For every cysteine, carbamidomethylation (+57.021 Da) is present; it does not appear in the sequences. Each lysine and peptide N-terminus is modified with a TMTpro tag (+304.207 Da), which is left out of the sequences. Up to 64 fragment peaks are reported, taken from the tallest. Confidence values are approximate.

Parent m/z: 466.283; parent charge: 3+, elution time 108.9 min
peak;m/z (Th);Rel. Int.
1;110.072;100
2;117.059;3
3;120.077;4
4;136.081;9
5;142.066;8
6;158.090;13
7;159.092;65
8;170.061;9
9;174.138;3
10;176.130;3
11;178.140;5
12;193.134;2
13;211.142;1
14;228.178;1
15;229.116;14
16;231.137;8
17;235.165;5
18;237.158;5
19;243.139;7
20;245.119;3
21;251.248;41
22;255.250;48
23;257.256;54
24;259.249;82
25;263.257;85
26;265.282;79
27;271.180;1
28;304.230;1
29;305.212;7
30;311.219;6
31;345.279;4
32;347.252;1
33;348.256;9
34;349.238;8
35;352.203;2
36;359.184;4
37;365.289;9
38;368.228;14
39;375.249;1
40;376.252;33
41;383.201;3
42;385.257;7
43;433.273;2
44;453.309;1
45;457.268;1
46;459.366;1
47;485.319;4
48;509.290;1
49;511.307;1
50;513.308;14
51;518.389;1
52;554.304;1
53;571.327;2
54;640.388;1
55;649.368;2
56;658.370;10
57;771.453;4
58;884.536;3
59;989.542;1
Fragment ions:
110.072,Imm-H
158.090,y1-NH3+
159.092,Imm-W
193.134,y3++
271.180,y2-NH3+
348.256,a1+
368.228,y3-NH3+
376.252,b1+
385.257,y3+
485.319,a2+
511.307,y8++
513.308,b2+
554.304,y4-NH3+
658.370,y5+
771.453,y6+
884.536,y7+
Proposed peptide: AHLLSWPLR, confident
Elemental formula: C60[13C]7H106N16[15N]2O14
Share of listed intensity explained: 34%
Backbone bonds with an ion: 5 of 8
Residues whose order the peaks leave open: S5-W6, P7-R9

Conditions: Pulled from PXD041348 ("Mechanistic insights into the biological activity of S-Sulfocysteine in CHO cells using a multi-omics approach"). The sample under study is from Cricetulus griseus. Conditions of this sample: run type: fraction series; strain: CHO-K1 GS; material: cells; extract: tryptic peptides, high pH reversed-phase fraction; fraction: fraction 4. The protease used was trypsin. The measurements were made on timsTOF Pro.